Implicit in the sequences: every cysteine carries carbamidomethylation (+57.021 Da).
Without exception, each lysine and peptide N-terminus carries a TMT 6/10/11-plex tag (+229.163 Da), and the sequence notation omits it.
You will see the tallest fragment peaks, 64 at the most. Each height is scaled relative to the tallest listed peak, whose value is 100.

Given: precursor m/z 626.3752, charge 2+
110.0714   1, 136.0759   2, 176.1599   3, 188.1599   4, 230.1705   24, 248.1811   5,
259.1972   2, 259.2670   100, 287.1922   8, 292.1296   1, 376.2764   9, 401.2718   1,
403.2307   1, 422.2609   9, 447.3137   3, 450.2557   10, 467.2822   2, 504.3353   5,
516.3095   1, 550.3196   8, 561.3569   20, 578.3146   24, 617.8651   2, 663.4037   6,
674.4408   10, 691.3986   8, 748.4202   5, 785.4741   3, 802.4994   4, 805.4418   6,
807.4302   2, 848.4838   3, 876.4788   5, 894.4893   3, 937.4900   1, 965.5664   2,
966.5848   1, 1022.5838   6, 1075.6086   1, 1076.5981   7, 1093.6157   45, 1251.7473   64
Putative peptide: GYQIGGAK
Estimated probability: 0.99
PTMs: only the fixed ones; Precursor error: -2.4 ppm; Intensity explained: 57%; Bond coverage: 7 of 7; Protein's organism: Bacillus subtilis; Measured neutral mass: 1250.736 Da
Peak labels: y1 376.2764, y2 447.3137, y3 504.3353, y4 561.3569, y5 674.4408, y6 802.4994, y7 965.5664, b1 287.1922, b2 450.2557, b3 578.3146, b4 691.3986, b5 748.4202, b6 805.4418, b7 876.4788, y6-NH3 785.4741, a1 259.1972, a2 422.2609, a3 550.3196, a4 663.4037, a7 848.4838, prec-NH3++ 617.8651, prec 1251.7473, imm. Y 136.0759, cleaved tag 230.1705

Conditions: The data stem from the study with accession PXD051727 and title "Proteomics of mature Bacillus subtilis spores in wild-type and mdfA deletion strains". Taxon: Bacillus subtilis PY79. Sample conditions: strain: PY79; material: mature spores; extract: high pH reversed-phase peptide fraction; fraction: 5. enzyme=trypsin. Tandem mass spectra were obtained on Orbitrap Fusion.